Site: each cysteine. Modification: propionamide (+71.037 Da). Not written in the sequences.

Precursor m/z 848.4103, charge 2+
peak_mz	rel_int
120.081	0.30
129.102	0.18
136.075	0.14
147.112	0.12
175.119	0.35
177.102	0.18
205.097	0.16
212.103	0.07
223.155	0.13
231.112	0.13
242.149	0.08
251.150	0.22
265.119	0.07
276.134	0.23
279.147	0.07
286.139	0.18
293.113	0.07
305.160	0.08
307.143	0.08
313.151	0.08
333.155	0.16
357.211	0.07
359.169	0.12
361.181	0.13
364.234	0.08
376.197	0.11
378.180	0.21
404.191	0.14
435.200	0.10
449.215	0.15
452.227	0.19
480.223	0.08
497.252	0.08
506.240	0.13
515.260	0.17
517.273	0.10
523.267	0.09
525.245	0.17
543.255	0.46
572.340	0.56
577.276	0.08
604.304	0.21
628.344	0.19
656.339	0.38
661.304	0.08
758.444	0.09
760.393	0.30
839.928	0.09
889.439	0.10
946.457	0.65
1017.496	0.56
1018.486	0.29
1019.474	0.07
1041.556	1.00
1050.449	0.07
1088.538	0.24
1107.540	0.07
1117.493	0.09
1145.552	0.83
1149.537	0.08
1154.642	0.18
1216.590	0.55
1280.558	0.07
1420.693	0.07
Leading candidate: GFAGFAGAAGEGVSGVADR, high, 99%
Formula: C73H110N22O25
Precursor mass error: +2.8 ppm
Matched intensity: 45%
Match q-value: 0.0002
From protein: Tim44-like domain-containing protein (PANT1444_LOCUS4196, A0A7S0HDP5)
Precursor neutral mass: 1694.806 Da
Residues the ladder does not order: G1-F2, G12-V13, G15-V16, A17-D18
Fragment assignments: 1145.552 y13 | 946.457 y10 | 1017.496 y11 | 1216.590 y14 | 175.119 y1 | 120.081 Imm-F | 760.393 y8 | 1088.538 y12 | 276.134 b3 | 604.304 y6 | 452.227 a5 | 286.139 int(EGV) | 177.102 a2 | 333.155 b4 | 205.097 b2 | 361.181 y3 | 517.273 y5 | 889.439 y9 | 661.304 b8-H2O | 305.160 a4 | 480.223 b5

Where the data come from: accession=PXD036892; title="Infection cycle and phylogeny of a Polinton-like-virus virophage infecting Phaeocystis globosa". The sample: method: Q Exactive HF. The protease here was trypsin. Dissociation method: HCD.